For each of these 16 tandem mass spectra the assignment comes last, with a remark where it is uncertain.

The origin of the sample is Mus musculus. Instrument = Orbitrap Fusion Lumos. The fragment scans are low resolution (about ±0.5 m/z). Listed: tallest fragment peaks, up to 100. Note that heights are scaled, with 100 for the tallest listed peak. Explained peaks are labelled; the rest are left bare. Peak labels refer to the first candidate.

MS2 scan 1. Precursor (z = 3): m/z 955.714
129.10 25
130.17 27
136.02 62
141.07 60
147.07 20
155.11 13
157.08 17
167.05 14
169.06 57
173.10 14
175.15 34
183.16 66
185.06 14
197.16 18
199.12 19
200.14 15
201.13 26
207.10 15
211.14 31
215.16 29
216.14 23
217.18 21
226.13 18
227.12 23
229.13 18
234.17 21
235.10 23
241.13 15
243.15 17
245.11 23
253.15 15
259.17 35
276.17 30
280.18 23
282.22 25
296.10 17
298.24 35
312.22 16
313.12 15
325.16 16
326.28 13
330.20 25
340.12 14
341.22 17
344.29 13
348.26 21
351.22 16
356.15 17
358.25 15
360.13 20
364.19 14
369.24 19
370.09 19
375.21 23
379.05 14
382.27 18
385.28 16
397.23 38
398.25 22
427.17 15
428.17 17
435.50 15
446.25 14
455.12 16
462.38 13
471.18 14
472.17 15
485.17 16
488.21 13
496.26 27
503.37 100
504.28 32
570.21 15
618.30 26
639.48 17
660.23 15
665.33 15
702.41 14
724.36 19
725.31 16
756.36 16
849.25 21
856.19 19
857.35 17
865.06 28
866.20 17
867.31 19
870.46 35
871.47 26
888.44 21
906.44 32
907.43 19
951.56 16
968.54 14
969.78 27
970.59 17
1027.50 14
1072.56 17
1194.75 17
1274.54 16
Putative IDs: no reliable match
Measured neutral mass: 2864.120 Da

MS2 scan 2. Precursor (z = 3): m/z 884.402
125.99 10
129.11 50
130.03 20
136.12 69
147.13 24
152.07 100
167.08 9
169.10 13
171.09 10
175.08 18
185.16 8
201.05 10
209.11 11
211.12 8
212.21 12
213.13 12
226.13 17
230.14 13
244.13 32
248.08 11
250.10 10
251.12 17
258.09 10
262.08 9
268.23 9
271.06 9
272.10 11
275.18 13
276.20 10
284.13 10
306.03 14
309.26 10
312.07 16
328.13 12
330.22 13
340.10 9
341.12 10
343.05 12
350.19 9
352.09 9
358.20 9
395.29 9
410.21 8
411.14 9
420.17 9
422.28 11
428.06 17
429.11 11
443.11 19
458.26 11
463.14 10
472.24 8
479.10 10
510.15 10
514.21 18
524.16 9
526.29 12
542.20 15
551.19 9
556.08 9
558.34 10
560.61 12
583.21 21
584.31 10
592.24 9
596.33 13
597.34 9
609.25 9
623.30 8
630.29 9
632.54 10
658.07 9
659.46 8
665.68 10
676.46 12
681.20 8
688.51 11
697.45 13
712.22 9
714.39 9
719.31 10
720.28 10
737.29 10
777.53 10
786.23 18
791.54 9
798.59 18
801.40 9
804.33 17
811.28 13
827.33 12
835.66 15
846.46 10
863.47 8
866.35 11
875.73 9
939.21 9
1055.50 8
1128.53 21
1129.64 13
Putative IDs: none found
Measured neutral mass: 2650.184 Da

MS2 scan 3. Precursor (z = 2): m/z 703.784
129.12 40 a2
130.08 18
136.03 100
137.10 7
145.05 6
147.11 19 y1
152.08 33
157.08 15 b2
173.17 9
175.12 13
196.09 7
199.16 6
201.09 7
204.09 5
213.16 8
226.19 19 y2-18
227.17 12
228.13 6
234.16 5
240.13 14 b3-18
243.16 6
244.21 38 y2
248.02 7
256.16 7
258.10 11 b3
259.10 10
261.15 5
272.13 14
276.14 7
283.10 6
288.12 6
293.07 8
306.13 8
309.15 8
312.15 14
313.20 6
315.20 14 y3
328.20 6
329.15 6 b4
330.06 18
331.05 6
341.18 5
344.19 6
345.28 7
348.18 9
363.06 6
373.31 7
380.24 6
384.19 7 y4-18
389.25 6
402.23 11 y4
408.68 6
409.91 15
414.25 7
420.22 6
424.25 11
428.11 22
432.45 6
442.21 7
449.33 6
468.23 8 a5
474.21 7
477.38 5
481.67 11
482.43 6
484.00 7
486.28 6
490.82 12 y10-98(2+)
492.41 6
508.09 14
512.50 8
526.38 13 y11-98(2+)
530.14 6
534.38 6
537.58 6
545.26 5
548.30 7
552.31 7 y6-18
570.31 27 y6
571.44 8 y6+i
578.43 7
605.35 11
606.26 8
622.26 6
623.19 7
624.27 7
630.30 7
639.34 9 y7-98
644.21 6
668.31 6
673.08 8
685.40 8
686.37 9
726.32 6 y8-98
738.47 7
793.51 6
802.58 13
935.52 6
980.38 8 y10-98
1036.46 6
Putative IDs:
* GVTAS[Phospho]SSS[Phospho]PASAPK - 50%
* GVTASS[Phospho]SS[Phospho]PASAPK - 20%
* GVTAS[Phospho]SS[Phospho]SPASAPK - 10%
* GVT[Phospho]ASSSS[Phospho]PASAPK - 5%
* something else - 15%
The doubt is over which residue is modified.
Measured neutral mass: 1405.553 Da

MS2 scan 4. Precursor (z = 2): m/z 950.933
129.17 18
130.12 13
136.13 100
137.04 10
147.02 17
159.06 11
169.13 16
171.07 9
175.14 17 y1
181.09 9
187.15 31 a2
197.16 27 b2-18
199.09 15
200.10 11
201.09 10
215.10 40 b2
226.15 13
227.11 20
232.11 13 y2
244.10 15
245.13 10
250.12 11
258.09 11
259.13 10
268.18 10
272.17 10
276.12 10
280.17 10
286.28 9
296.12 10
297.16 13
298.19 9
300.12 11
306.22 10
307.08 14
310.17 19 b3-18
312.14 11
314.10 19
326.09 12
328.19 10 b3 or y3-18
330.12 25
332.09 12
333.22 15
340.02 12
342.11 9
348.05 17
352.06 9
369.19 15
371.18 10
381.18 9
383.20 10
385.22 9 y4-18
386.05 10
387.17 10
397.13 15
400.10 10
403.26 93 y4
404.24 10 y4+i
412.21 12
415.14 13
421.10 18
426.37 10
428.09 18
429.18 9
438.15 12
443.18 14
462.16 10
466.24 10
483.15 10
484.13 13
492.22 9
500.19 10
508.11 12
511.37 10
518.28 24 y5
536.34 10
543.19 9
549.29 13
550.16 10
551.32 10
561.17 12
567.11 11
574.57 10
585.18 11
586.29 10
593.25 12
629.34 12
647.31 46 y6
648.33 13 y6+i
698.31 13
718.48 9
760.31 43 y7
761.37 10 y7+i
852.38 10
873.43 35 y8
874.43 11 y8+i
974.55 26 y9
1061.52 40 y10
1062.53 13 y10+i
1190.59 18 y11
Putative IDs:
* LTLTS[Phospho]DESTLIEDGNGR - 85%
* LTLT[Phospho]SDESTLIEDGNGR - 15%
The doubt is over which residue is modified.
Intensity explained: 35%; Protein match: Serine incorporator 1 (Serinc1, Q9QZI8); Residues: 344-360; Measured neutral mass: 1899.851 Da

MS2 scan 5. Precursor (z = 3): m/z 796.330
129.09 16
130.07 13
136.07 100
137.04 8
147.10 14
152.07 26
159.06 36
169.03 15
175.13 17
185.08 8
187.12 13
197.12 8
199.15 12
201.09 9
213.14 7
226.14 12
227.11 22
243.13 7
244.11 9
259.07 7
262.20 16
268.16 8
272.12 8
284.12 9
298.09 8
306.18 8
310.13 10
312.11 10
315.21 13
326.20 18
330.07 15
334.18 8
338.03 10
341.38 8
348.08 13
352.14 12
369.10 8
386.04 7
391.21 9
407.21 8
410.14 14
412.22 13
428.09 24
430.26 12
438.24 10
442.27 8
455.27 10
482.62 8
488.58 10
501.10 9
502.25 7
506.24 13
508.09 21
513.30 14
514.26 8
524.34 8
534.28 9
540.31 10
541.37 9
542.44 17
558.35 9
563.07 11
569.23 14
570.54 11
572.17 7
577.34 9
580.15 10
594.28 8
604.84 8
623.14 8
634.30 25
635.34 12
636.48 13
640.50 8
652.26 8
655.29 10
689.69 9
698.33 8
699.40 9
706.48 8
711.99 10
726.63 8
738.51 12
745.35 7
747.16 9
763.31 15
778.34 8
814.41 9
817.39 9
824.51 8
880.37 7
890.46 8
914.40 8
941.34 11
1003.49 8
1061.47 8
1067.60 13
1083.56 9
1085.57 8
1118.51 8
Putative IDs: not identified
Measured neutral mass: 2385.968 Da

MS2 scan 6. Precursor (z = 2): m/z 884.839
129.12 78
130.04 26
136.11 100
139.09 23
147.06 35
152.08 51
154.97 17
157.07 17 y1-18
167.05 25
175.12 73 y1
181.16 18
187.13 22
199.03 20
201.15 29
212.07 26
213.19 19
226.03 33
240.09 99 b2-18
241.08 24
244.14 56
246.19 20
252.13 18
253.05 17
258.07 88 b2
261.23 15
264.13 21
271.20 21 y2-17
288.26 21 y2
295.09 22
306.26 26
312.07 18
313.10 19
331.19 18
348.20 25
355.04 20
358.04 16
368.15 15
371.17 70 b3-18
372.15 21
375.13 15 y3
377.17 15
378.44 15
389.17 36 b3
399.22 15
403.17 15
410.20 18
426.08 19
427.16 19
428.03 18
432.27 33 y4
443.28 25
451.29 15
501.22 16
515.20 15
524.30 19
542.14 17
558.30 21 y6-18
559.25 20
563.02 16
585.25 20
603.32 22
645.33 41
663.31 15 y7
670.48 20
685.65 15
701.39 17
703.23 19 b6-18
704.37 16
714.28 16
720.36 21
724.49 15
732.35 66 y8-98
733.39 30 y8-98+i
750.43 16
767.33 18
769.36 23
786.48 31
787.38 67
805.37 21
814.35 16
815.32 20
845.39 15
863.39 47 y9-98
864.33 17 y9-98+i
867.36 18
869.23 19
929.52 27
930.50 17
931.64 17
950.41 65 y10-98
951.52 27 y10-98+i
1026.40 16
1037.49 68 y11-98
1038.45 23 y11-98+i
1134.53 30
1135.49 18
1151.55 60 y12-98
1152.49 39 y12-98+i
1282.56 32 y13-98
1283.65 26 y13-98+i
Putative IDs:
* EQMMNSSMS[Phospho]SGSGSLR - 45%
* EQMMNSS[Phospho]MSSGSGSLR - 20%
* EQMMNSSMSSGS[Phospho]GSLR - 20%
* EQMMNSSMSS[Phospho]GSGSLR - 10%
The doubt is over which residue is modified.
Protein match: Disks large homolog 3 (Dlg3, P70175); Residues: 500-515; Measured neutral mass: 1767.663 Da

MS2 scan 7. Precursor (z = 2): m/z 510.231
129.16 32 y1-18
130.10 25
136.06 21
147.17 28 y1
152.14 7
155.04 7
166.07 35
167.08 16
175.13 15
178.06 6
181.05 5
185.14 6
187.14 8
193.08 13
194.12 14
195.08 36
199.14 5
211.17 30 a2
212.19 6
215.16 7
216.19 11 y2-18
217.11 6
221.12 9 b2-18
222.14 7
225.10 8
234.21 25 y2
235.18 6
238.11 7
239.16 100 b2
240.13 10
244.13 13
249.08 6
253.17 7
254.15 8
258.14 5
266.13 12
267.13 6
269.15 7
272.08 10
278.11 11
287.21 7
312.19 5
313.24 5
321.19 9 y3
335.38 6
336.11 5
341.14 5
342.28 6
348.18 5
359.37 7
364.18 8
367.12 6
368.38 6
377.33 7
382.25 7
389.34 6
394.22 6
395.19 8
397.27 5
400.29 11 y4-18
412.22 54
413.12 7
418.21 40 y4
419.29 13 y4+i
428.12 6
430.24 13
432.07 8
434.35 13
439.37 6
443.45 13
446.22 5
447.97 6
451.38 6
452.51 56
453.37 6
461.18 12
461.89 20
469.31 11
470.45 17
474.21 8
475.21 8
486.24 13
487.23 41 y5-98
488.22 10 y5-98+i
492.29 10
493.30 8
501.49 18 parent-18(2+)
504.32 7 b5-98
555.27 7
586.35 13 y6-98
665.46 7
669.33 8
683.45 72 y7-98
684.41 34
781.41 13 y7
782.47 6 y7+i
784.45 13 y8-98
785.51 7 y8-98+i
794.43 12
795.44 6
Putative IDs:
* HTPVS[Phospho]PSSK - 99%
Intensity explained: 37%; Protein match: Ankyrin-2 (Ank2, Q8C8R3); Residues: 1803-1811; Measured neutral mass: 1018.447 Da

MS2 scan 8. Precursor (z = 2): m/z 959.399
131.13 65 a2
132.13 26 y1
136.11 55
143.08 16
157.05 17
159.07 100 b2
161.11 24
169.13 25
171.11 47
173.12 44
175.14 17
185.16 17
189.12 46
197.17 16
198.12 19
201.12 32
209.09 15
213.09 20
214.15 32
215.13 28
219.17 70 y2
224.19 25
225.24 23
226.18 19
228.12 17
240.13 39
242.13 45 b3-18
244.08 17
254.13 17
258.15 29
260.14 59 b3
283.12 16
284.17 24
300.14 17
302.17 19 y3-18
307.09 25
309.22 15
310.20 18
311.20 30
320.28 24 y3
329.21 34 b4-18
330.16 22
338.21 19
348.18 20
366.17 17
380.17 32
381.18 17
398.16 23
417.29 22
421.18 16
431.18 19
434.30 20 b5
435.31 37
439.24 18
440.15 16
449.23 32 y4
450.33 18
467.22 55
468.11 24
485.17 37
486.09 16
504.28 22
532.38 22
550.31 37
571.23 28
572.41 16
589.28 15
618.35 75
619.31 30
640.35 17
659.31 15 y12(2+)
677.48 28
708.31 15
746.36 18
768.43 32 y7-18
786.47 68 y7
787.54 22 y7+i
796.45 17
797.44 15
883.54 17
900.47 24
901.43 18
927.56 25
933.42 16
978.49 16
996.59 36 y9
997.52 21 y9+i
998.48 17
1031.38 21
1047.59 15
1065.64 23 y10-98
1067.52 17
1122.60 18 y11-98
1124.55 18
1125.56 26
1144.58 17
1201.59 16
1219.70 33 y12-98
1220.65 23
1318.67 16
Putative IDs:
* SATSSS[Phospho]PGS[Phospho]PLHSLETSL - 75%
* SATS[Phospho]SSPGS[Phospho]PLHSLETSL - 10%
* SATS[Phospho]SS[Phospho]PGSPLHSLETSL - 5%
* something else - 10%
The doubt is over which residue is modified.
Measured neutral mass: 1916.783 Da

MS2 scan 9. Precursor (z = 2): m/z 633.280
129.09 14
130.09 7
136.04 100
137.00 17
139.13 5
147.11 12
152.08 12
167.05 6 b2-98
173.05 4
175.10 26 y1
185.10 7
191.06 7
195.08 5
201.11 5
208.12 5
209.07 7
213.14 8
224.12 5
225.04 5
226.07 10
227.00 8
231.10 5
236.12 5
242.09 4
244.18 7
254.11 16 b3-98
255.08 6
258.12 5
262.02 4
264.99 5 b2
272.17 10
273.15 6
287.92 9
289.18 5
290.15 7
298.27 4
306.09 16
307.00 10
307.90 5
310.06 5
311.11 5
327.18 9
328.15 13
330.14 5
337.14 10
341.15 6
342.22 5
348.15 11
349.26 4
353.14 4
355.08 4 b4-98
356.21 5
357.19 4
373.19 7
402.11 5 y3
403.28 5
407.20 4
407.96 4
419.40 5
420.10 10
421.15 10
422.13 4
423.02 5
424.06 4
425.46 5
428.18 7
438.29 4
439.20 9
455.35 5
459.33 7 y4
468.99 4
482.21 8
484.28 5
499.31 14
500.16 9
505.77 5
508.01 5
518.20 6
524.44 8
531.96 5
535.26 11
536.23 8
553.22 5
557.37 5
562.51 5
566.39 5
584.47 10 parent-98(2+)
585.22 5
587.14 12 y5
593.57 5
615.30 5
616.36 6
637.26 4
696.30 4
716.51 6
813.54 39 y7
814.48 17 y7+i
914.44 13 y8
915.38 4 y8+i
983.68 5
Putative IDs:
* S[Phospho]PSTPEQGVQR - 65%
* SPS[Phospho]TPEQGVQR - 15%
* SPST[Phospho]PEQGVQR - 5%
The doubt is over which residue is modified.
Protein match: Protein Aster-B (Gramd1b, Q80TI0); Residues: 53-63; Measured neutral mass: 1264.545 Da

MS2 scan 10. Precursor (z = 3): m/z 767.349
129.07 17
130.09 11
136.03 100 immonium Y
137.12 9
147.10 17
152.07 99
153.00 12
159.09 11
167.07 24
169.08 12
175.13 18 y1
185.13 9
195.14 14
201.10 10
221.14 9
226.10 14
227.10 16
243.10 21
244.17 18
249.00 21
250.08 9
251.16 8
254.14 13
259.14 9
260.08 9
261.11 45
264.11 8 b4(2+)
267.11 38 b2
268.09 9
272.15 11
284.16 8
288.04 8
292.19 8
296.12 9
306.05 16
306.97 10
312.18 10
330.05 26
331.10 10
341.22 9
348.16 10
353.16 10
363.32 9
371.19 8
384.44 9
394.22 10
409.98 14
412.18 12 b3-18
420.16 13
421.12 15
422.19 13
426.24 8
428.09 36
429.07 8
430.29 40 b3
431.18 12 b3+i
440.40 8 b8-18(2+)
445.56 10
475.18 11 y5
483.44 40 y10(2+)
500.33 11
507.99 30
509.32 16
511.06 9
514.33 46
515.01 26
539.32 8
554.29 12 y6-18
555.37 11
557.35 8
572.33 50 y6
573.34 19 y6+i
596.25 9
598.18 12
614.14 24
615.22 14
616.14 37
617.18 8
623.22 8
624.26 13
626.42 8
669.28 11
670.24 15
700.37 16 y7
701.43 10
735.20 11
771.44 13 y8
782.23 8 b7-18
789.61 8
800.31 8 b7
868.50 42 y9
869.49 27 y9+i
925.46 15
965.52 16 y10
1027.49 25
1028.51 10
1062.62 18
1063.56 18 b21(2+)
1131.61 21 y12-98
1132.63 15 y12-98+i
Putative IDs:
* EHYPVSSPSSPS[Phospho]PPAQPGGVSR - 45%
* EHYPVSSPSS[Phospho]PSPPAQPGGVSR - 30%
* EHYPVSSPS[Phospho]SPSPPAQPGGVSR - 10%
* EHYPVS[Phospho]SPSSPSPPAQPGGVSR - 5%
The doubt is over which residue is modified.
Protein match: Ankyrin repeat domain-containing protein 17 (Ankrd17, Q99NH0); Residues: 2032-2053; Measured neutral mass: 2299.025 Da

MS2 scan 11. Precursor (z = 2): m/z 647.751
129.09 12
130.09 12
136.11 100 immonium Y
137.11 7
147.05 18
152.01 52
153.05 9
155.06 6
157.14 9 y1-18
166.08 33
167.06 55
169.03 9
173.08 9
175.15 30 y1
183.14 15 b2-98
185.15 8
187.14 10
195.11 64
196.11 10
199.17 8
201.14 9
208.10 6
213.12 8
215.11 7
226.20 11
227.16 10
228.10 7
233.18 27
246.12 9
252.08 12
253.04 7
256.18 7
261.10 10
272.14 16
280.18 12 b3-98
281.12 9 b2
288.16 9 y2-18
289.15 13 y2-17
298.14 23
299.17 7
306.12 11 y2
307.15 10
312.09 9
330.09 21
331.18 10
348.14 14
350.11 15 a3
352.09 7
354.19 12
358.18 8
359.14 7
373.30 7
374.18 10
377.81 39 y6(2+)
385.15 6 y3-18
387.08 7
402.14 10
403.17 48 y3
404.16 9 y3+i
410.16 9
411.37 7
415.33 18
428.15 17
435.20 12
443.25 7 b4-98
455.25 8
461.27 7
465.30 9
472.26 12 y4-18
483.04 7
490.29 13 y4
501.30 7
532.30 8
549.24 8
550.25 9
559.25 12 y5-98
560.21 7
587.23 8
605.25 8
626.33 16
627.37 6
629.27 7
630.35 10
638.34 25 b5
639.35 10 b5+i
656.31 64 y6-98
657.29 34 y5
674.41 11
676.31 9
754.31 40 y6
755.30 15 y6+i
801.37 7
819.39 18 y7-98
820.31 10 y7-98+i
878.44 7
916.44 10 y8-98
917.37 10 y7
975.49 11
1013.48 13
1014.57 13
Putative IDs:
* LS[Phospho]PYPS[Phospho]SPMR - 55%
* LS[Phospho]PYPSS[Phospho]PMR - 40%
The doubt is over which residue is modified.
Protein match: WD repeat-containing protein 47 (Wdr47, Q8CGF6); Residues: 291-300; Measured neutral mass: 1293.487 Da

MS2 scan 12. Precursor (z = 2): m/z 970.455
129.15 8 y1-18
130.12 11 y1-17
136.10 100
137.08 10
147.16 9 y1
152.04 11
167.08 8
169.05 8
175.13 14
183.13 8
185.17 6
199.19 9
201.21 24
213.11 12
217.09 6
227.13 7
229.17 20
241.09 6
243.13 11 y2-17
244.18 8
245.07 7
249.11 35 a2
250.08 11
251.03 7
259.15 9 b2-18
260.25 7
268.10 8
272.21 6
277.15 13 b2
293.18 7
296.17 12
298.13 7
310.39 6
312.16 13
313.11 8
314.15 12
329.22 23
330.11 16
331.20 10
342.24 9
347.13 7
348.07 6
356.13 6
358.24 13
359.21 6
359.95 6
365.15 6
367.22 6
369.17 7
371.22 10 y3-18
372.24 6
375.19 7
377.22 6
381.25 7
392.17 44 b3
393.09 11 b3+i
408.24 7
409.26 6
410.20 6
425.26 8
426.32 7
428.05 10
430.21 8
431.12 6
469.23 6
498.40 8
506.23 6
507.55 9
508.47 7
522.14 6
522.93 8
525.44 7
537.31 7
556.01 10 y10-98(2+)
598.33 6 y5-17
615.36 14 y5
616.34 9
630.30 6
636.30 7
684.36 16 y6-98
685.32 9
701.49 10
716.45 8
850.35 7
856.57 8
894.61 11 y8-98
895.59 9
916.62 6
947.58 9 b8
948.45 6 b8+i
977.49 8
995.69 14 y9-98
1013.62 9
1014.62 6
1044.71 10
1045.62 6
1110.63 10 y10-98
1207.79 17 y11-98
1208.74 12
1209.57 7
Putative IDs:
* YIDLEPDTPLS[Phospho]PEELK isolated at M+1 - 90%
* YIDLEPDT[Phospho]PLSPEELK isolated at M+1 - 10%
The doubt is over which residue is modified.
Intensity explained: 26%; Protein match: Pleckstrin homology domain-containing family A member 6 (Plekha6, Q7TQG1); Residues: 1055-1070; Measured neutral mass: 1938.895 Da (M+1 peak)

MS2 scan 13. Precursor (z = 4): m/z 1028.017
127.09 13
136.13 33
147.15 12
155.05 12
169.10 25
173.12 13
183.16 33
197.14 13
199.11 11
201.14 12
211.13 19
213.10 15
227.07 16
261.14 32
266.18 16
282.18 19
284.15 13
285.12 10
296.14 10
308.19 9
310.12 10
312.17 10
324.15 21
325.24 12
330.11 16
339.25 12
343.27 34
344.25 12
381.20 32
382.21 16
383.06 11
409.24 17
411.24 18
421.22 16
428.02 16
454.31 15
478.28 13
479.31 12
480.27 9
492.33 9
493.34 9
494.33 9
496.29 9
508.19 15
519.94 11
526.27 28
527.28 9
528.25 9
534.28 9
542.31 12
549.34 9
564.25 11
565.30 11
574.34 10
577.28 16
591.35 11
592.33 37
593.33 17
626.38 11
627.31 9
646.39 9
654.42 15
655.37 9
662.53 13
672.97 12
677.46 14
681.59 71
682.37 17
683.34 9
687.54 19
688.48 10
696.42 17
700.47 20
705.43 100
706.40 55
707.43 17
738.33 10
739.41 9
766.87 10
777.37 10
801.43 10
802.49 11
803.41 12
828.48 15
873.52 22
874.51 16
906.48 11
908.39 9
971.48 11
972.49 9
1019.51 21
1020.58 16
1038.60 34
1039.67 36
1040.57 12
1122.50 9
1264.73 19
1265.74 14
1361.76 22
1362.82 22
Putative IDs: unidentified
Measured neutral mass: 4108.039 Da

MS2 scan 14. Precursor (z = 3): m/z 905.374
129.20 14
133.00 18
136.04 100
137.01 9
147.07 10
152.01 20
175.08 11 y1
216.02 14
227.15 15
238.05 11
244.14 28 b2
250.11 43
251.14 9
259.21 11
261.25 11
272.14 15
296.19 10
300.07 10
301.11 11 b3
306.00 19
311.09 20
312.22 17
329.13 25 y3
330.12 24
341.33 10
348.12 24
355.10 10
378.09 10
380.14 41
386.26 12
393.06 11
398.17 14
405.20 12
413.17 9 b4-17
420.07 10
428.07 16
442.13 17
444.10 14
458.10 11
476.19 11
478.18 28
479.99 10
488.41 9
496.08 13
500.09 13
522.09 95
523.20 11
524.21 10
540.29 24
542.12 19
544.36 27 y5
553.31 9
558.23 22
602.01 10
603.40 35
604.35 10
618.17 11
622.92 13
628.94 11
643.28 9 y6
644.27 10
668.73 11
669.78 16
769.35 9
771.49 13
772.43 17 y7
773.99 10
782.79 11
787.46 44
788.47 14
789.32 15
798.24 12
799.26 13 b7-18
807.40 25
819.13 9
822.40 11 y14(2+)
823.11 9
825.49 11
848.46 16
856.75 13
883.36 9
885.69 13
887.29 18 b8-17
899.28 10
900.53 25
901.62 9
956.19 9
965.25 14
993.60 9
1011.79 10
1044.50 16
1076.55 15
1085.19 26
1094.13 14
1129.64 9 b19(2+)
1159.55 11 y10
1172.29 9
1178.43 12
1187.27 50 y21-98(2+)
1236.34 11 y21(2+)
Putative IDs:
* DQGEEEESS[Phospho]RQEAEEEEVSKPGR - 85%
* DQGEEEES[Phospho]SRQEAEEEEVSKPGR - 15%
The doubt is over which residue is modified.
Intensity explained: 15%; Protein match: ATP-binding cassette sub-family A member 7 (Abca7, Q91V24); Residues: 2117-2139; Measured neutral mass: 2713.100 Da

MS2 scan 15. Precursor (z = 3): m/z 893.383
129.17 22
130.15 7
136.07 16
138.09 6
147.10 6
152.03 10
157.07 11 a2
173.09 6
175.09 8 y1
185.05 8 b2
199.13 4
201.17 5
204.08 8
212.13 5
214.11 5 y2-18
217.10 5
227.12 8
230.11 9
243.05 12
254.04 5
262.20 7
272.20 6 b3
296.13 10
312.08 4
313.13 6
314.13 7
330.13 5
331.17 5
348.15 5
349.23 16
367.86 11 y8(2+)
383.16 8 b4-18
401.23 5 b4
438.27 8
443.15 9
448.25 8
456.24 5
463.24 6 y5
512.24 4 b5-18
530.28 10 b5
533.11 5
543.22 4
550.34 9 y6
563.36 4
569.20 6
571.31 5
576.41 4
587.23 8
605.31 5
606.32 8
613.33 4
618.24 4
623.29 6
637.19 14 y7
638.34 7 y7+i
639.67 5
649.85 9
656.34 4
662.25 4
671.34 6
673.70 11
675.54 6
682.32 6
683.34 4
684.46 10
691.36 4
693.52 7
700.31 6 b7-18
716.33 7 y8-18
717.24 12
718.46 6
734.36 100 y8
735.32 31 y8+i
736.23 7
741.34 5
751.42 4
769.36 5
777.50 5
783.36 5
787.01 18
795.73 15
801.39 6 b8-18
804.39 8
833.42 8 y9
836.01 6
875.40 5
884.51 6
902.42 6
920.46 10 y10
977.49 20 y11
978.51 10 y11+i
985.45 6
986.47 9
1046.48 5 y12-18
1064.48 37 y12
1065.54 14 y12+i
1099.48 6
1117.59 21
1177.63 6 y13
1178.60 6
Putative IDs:
* SPSEESTTTTS[Phospho]PESISGSVPSSGSSGR - 45%
* SPSEESTT[Phospho]TTSPESISGSVPSSGSSGR - 15%
* SPSEES[Phospho]TTTTSPESISGSVPSSGSSGR - 10%
* SPSEESTTT[Phospho]TSPESISGSVPSSGSSGR - 10%
* something else - 20%
The doubt is over which residue is modified.
Measured neutral mass: 2677.127 Da

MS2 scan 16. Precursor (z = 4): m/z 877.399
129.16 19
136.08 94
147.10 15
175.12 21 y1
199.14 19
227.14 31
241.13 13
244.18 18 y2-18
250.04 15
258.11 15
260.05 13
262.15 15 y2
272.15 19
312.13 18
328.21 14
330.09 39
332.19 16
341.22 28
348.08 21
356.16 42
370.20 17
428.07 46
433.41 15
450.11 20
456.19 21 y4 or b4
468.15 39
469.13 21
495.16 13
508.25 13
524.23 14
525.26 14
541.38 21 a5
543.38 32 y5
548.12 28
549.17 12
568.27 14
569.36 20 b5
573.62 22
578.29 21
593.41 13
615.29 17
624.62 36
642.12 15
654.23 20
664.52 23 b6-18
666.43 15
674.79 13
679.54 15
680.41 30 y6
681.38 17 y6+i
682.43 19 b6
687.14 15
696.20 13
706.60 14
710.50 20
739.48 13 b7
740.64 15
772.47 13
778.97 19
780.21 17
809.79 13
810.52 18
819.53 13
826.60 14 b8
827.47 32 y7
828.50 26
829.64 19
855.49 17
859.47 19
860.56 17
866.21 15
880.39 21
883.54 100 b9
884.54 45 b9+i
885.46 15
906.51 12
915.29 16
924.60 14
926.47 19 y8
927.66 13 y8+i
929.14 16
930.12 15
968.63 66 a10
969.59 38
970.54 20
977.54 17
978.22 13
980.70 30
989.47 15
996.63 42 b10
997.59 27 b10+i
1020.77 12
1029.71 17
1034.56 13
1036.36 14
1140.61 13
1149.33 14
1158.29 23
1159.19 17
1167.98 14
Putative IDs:
* TRPTILGSGLPEEPDQSLS[Phospho]S[Phospho]PEEVFHSGHSR - 45%
* TRPTILGSGLPEEPDQS[Phospho]LSS[Phospho]PEEVFHSGHSR - 40%
* TRPTILGSGLPEEPDQS[Phospho]LS[Phospho]SPEEVFHSGHSR - 10%
The doubt is over which residue is modified.
Protein match: Early estrogen-induced gene 1 protein (Eeig1, Q78T81); Residues: 199-229; Measured neutral mass: 3505.567 Da